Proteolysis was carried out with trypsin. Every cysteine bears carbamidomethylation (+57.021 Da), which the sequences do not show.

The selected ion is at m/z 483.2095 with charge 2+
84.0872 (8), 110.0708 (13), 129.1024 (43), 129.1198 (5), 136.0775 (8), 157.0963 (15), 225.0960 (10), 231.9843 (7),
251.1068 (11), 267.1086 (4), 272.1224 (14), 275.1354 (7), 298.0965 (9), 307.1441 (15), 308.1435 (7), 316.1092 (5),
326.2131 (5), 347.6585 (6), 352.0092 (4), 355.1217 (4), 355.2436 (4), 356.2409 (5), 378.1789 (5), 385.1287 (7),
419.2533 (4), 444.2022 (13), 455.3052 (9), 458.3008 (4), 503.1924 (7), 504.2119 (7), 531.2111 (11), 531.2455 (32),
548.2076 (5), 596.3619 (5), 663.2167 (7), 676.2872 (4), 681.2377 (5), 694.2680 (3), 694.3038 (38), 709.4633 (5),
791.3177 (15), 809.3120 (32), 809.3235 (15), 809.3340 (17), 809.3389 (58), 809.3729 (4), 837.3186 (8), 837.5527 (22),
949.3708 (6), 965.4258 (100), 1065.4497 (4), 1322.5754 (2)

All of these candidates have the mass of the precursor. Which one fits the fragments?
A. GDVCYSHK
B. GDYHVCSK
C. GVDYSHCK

C fits best. Totals of matched b and y ions: 3 for A, 0 for B and 8 for C.

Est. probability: 99%
Peak identities: imm H 110.0708, a2 129.1024, imm Y 136.0775, b2 157.0963, b3 272.1224, y2 307.1441, y2 isotope 308.1435, y5++ 347.6585, internal-SHC 385.1287, y3 444.2022, internal-DYSH 503.1924, b5-H2O 504.2119, y4 531.2455, y5-H2O 676.2872, y5 694.3038, y6-H2O 791.3177, y6 809.3235, precursor 965.4258